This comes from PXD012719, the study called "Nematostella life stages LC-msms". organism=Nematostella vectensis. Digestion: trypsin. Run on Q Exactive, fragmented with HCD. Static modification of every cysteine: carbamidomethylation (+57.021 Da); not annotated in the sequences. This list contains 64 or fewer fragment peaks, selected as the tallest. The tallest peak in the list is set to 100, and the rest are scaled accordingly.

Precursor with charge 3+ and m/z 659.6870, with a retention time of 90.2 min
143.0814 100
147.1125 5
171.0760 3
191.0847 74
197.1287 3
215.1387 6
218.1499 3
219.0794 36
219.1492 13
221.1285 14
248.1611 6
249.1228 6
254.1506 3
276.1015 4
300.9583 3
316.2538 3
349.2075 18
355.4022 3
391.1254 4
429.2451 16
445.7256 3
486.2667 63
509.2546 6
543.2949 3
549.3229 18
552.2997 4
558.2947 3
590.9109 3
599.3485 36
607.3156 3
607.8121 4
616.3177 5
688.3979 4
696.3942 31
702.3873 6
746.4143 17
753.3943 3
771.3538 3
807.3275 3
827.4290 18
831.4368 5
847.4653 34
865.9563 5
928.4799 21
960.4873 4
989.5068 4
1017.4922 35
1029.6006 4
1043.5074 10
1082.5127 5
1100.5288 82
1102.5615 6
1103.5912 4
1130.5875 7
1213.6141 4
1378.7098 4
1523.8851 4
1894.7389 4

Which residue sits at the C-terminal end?
K = lysine.

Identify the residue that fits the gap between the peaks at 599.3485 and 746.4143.
Delta = 147.0658; match: phenylalanine (F) (residue mass 147.0684).

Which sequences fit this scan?
FVGRLEEEGITFIGPNAK [99%]

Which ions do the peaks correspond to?
147.1125  y1+
218.1499  y2+
219.1492  a2+
429.2451  y4+
486.2667  y5+
509.2546  b9++
599.3485  y6+
607.3156  b11-H2O++
607.8121  b11-NH3++
616.3177  b11++
702.3873  b6+
746.4143  y7+
831.4368  b7+
847.4653  y8+
865.9563  y16++
960.4873  b8+
989.5068  a9+
1017.4922  b9+
1130.5875  b10+
1213.6141  b11-H2O+
1378.7098  b12+

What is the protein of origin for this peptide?
Propionyl-CoA carboxylase alpha chain, mitochondrial (NEMVEDRAFT_v1g171935, A7SLP5), residues 138 to 155.

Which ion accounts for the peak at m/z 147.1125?
You are looking at y1+ at m/z 147.1125, which corresponds to the last residue (K), charge 1+.

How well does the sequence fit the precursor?
Calc. m/z 659.6862, error +1.2 ppm.